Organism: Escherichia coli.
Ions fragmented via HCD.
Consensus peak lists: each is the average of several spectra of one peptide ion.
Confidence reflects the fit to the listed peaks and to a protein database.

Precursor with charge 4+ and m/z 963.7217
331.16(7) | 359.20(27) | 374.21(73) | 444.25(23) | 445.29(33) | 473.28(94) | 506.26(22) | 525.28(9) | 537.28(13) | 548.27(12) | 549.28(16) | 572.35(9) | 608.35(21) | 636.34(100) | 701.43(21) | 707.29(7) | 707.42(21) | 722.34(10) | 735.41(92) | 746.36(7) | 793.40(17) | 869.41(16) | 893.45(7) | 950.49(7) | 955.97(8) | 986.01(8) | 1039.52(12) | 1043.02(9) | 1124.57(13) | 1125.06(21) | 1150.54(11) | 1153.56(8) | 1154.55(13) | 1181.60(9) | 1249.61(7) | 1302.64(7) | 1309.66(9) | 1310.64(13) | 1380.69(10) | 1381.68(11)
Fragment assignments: 359.20 y3 +PDK, 506.26 y4 +F, 722.34 y6 +TD, 869.41 y7 +F, 1039.52 y9 +GL, 1153.56 y10 +N, 1309.66 y12 +GV, 1380.69 y13 +A, 893.45 y16^2 +YNK, 1043.02 y19^2 +DAL, 331.16 b3 +SDK, 444.25 b4 +L, 1150.54 b10, 1249.61 b11 +V, 746.36 b13^2 +NQ, 707.29 int. PEYTTD, 1381.68 y13 isotope
Assignment: SDKLPEYTTDVNQLYDALYNKAGVNGLFTDFPDK (probable)
PTMs: none | Molecular formula: C174H259N41O58 | Share of listed intensity explained: 25% | Bonds covered: 15 of 33